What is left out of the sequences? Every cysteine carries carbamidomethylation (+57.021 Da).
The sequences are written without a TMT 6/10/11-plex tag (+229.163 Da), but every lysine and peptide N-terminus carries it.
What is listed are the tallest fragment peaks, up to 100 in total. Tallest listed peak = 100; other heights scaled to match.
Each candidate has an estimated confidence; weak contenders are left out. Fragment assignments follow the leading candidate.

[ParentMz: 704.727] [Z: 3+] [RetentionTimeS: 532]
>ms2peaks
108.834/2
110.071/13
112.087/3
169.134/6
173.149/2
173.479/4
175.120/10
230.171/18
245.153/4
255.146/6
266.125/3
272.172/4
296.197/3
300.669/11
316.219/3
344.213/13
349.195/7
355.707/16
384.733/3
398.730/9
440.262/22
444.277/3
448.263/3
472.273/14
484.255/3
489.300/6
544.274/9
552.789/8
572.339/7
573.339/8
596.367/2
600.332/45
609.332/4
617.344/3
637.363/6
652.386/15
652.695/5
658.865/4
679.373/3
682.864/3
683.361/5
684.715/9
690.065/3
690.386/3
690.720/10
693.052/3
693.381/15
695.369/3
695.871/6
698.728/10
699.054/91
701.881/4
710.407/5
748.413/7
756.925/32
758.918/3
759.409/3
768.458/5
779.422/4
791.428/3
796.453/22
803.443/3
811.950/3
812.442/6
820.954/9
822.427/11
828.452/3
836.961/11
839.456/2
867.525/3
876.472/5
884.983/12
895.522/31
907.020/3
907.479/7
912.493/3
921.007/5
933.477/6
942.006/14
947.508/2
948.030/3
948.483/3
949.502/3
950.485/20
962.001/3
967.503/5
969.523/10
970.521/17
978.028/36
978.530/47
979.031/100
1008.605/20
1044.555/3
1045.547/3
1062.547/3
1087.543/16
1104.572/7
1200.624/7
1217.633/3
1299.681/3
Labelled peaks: y1 +R = 175.120; y2 +P = 272.172; y4 +PA = 440.262; y5 +R = 596.367; y6 +N = 710.407; y6^2 = 355.707; y7 +E = 839.456; y8 +Q = 967.503; y8^2 = 484.255; y9 +H = 1104.572; y9^2 = 552.789; y10^2 +I = 609.332; y11^2 +V = 658.865; y13^2 +PV = 756.925; y14^2 +Q = 820.954; y15^2 +Q = 884.983; b1 +N = 344.213; b2 +Q = 472.273; b3 +Q = 600.332; b5 +PV = 796.453; b6 +V = 895.522; b7 +I = 1008.605; b8^2 +H = 573.339; b9^2 +Q = 637.363; b10^2 +E = 701.881; b11^2 +N = 758.918; b12^2 +R = 836.961; b14^2 +PA = 921.007; b15^2 +P = 969.523; y2-NH3 = 255.146; y6-NH3 = 693.381; y7-NH3 = 822.427; y8-H2O = 949.502; y8-NH3 = 950.485; y9-NH3 = 1087.543; y9-NH3^2 = 544.274; y10-NH3 = 1200.624; y11-NH3 = 1299.681; y13-NH3^2 = 748.413; y14-H2O^2 = 811.950; y14-NH3^2 = 812.442; b4-H2O = 679.373; b5-NH3 = 779.422; b12-NH3^2 = 828.452; b13-H2O^2 = 876.472; b14-NH3^2 = 912.493; a1 = 316.219; a2 = 444.277; a3 = 572.339; a5 = 768.458; a6 = 867.525; precursor-H2O^3 = 698.728; precursor-NH3^3 = 699.054; int. HQ = 266.125; int. PVV = 296.197; imm H = 110.071; imm R-NH3 = 112.087; whole tag = 230.171
Proposed sequence: NQQPVVIHQENRPAPR
Certainty: 99%
Molecular formula: C88[13C]4H151N30[15N]O26
Matched intensity: 62%
Backbone bonds with an ion: 13 of 15
Source protein: Ion transport domain-containing protein (CHLRE_10g434600v5, A0A2K3DA34)
Species: Chlamydomonas reinhardtii

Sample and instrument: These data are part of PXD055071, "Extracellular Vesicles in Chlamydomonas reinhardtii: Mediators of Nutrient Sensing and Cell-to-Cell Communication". Taxon: Chlamydomonas reinhardtii. The study examines extracellular vesicles released by the green microalga Chlamydomonas reinhardtii at different growth stages and under nitrogen depletion. EV proteomes were compared across logarithmic growth, nitrogen depletion and plateau (stationary) stage cultures, each in triplicate. Experimental condition: material: extracellular vesicles from culture medium. Cleaved with trypsin. Data were collected with HCD fragmentation on Orbitrap Fusion.